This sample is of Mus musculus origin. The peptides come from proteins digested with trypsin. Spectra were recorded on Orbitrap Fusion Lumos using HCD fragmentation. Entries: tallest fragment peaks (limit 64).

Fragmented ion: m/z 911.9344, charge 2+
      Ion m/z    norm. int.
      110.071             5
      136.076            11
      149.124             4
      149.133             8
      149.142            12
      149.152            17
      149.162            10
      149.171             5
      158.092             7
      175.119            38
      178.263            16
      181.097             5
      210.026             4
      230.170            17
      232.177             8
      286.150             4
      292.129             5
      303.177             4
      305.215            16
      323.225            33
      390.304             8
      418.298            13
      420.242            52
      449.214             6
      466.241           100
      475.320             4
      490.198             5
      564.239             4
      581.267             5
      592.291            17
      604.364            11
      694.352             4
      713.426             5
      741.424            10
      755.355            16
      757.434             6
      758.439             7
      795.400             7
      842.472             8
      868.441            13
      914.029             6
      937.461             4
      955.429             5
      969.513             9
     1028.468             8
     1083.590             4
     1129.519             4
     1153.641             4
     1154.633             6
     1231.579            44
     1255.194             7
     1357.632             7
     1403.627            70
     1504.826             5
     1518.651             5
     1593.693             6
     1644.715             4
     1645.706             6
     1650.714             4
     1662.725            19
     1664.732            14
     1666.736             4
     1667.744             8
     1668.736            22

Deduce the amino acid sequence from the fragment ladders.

A precursor at m/z 911.9344 with charge 2+ means a neutral mass of 1821.854 Da.

y ladder, read from the C-terminal end, beginning with water plus a proton (19.018):
y1 175.119: +156.101 = R
y2 303.177: +128.058 = Q
y3 466.241: +163.064 = Y
y4 581.267: +115.026 = D
y5 694.352: +113.085 = L/I
y6 795.400: +101.048 = T
y7 955.429: +160.029 = C(+57.02)
y9 1231.579: +276.150 = a gap consistent with L/I + Y
y11 1403.627: +172.048 = a gap consistent with D + G
Subtracting the last y ion from MH+: 419.23 = a mass that would fit D, after taking off the terminal +304.21

Starting from a proton (1.007), the b series reads from the N-terminus:
b1 420.242: +419.235 = a mass that would fit D, after taking off the terminal +304.21
b3 592.291: +172.049 = a gap consistent with D + G
b4 755.355: +163.064 = Y
b5 868.441: +113.086 = L/I
b6 1028.468: +160.027 = C(+57.02)
b7 1129.519: +101.051 = T
b9 1357.632: +228.113 = a gap consistent with D + L/I, or E + V, or M + P
From the last b ion to the whole peptide (MH+, less water): 447.22 = residues left unassigned

Together the steps give {419.235}{172.049}YLC[Carbamidomethyl]TLDYQR, with each open stretch written as its mass. L is written for L/I.

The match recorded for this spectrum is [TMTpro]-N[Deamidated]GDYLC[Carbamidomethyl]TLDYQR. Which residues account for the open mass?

[TMTpro]-N[Deamidated] accounts for the 419.235 gap (calc. 419.234).
GD accounts for the 172.049 gap (calc. 172.048).
Peptide mass: 1821.853 Da (calculated).

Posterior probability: 0.99
What each peak is: {"imm Y": 136.076, "y1-NH3": 158.092, "y1": 175.119, "y2-NH3": 286.150, "internal YQ": 292.129, "y2": 303.177, "intact tag": 305.215, "b1": 420.242, "y3-NH3": 449.214, "y3": 466.241, "internal C[Carbamidomethyl]TLD": 490.198, "y4-NH3": 564.239, "y4": 581.267, "b3": 592.291, "y5": 694.352, "b4": 755.355, "y6": 795.400, "b5": 868.441, "y7": 955.429, "b6": 1028.468, "b7": 1129.519, "y9": 1231.579, "b9": 1357.632, "y11": 1403.627}